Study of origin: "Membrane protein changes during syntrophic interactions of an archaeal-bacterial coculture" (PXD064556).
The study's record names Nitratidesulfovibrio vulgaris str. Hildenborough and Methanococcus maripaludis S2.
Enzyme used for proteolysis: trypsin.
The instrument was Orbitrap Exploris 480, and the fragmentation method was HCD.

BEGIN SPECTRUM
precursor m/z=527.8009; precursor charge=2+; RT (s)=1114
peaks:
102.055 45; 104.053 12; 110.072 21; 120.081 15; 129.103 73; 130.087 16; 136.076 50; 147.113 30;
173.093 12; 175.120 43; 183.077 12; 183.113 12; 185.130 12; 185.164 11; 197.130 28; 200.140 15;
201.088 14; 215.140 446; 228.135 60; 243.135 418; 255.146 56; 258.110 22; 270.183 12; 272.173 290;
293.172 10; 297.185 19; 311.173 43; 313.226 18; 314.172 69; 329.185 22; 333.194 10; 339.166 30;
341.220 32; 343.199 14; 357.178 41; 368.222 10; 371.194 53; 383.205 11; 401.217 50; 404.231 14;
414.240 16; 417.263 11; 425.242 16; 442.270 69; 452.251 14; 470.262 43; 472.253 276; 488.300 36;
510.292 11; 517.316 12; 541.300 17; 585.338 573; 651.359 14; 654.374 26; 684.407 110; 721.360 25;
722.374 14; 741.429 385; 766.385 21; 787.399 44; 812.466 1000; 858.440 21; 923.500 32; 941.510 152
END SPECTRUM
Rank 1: LEAGVIAEPR
Reliability: very high, 99%
Calculated monoisotopic mass: 1053.5819 Da
Mass error: +5.1 ppm
Intensity explained: 86%
Bonds covered: 9 of 9
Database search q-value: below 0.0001
Protein: mannose-1-phosphate guanylyltransferase (DVU_0697, Q72E81)
Residues: 82-91
Measured neutral mass: 1053.587 Da
Order taken from the database: none
Interpreted peaks:
102.055  imm(E)
173.093  internal EA-CO
175.120  y1
183.077  internal EA-H2O
185.130  internal IA
201.088  internal EA
215.140  a2
228.135  internal AGV
243.135  b2
255.146  y2-NH3
258.110  internal EAG
270.183  internal GVI
272.173  y2
293.172  y5^2
314.172  b3
341.220  internal AGVI
343.199  a4
357.178  internal EAGV
371.194  b4
383.205  y3-H2O
401.217  y3
442.270  a5
452.251  b5-H2O
470.262  b5
472.253  y4
585.338  y5
684.407  y6
741.429  y7
812.466  y8
923.500  y9-H2O
941.510  y9